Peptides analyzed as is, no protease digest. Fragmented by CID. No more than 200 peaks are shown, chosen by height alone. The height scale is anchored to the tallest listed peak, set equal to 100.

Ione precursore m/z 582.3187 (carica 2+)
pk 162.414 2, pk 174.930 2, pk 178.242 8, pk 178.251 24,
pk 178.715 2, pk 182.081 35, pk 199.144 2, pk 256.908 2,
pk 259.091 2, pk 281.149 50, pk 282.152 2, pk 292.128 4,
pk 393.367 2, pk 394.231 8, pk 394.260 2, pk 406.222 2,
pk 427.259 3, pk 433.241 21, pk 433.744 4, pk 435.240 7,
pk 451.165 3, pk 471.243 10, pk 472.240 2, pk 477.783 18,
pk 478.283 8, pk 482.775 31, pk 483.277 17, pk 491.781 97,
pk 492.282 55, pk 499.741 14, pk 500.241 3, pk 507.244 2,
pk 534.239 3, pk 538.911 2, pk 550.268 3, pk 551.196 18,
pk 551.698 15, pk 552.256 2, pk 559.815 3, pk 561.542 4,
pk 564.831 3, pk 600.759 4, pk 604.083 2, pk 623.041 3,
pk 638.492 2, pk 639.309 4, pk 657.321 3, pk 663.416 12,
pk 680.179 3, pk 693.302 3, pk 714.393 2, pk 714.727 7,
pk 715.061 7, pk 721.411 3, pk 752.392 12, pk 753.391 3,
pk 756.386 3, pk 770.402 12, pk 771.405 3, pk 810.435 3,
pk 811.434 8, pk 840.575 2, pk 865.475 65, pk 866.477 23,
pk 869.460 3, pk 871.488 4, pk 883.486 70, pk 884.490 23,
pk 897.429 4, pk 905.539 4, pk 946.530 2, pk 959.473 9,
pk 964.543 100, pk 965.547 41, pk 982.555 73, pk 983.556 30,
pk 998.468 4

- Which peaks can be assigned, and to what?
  [(182.081, "y1 +Y"), (281.149, "y2 +V"), (394.231, "y3 +L"), (663.416, "y5 +RI"), (905.539, "y7 +LE"), (259.091, "b2 +EE"), (657.321, "b5 +LER"), (770.402, "b6 +I"), (883.486, "b7 +L"), (982.555, "b8 +V"), (491.781, "b8++"), (639.309, "b5-H2O"), (752.392, "b6-H2O"), (865.475, "b7-H2O"), (433.241, "b7-H2O++"), (964.543, "b8-H2O"), (482.775, "b8-H2O++"), (282.152, "y2 13C"), (433.744, "b7-H2O++ 13C"), (483.277, "b8-H2O++ 13C"), (492.282, "b8++ 13C"), (753.391, "b6-H2O 13C"), (771.405, "b6 13C"), (866.477, "b7-H2O 13C"), (884.490, "b7 13C"), (965.547, "b8-H2O 13C"), (983.556, "b8 13C")]

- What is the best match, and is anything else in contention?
  EELERILVY
Certainty: very high
Also possible: nothing close